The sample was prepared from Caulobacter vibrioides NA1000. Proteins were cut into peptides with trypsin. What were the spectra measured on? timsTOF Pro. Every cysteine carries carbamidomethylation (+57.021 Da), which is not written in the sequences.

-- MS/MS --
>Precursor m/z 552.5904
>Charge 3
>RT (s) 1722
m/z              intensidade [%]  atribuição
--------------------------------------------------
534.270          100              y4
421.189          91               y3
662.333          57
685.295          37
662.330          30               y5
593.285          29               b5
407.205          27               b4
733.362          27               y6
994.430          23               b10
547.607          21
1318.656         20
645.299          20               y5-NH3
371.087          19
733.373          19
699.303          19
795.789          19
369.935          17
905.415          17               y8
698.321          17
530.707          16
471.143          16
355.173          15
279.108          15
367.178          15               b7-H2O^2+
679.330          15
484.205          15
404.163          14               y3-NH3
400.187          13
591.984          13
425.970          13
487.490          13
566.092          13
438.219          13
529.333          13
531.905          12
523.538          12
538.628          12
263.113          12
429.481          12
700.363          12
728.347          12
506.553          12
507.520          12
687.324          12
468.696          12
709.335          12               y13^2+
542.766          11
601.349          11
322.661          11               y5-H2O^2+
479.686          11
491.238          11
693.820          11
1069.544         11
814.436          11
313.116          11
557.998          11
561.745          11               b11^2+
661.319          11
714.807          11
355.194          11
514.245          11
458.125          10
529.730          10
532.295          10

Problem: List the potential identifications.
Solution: THPAWTGGN[Deamidated]AQLMDR (confidence 98%)

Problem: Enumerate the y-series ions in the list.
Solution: y3, y4, y5, y6, y8 and y13.

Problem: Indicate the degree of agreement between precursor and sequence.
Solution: Against the calculated m/z of 552.5913, the error is -1.7 ppm.

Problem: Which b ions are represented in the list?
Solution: b4, b5, b10 and b11.